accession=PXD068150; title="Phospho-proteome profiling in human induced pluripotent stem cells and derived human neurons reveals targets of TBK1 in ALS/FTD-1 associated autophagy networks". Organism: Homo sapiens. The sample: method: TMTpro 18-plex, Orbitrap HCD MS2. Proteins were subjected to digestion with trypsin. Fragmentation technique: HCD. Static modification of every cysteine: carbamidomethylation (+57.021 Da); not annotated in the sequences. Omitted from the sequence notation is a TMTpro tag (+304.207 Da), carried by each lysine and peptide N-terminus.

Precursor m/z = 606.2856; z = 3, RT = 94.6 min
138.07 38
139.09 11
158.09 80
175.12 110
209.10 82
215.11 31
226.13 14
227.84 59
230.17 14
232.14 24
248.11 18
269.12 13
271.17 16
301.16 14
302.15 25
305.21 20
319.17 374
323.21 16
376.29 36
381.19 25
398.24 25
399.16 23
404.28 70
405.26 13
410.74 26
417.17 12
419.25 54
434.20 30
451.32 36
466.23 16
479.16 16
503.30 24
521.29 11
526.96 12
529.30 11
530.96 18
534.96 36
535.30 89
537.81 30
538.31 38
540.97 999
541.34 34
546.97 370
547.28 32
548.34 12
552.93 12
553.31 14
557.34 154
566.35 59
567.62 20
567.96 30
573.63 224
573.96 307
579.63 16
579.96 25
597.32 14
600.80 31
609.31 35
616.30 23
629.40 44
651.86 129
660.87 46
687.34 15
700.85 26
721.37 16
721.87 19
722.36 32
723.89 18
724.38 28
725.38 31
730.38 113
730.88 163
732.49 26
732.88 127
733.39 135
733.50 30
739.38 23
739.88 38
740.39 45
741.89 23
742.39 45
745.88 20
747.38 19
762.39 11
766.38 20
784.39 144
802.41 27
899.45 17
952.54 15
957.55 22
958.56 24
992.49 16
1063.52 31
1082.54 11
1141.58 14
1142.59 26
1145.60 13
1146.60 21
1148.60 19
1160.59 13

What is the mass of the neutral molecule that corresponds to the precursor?
1815.835 Da, where the mass equals 3 times (m/z − 1.00728).

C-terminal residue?
Residue: arginine (R).

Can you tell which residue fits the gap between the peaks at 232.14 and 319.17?
A residue mass of 87.03, that of serine (S), matches the observed gap of 87.03.

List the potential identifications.
VHAS[Phospho]RPAS[Phospho]LDSGR
Assignment confidence: 99%

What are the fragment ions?
y1-NH3 158.09
y1 175.12
y2-NH3 215.11
y2 232.14
b2++ 271.17
y3-H2O 301.16
y3-NH3 302.15
intact tag 305.21
y3 319.17
a1 376.29
b4-H2O++ 381.19
b1 404.28
y4-NH3 417.17
b5-H3PO4++ 419.25
y4 434.20
b7-H3PO4++ 503.30
b2 541.34
y5 547.28
precursor-H3PO4+++ 573.63
precursor-H3PO4+++ M+1 573.96
y6-H3PO4 616.30
y7-H3PO4 687.34
b10-H3PO4++ 700.85
y8-H3PO4 784.39